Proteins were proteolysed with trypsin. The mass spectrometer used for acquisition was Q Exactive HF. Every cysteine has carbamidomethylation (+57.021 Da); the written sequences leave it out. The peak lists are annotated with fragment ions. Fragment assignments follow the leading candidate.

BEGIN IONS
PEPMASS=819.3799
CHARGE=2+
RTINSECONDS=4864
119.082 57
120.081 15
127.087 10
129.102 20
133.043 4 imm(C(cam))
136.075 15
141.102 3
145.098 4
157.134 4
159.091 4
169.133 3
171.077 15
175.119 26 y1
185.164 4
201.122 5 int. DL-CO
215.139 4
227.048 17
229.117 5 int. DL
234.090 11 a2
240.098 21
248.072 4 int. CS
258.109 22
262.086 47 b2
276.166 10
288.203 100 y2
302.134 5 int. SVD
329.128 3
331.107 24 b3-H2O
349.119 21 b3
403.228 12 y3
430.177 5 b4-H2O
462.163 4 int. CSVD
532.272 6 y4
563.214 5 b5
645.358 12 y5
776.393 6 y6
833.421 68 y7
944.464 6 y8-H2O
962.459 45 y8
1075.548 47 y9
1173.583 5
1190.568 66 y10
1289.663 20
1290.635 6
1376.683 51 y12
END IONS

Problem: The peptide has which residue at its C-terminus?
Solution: Arginine, R.

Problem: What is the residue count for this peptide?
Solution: The peptide has 14 residues.

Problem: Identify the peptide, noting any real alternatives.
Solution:
  TCSVDLEGMLEDLR - confident, 99%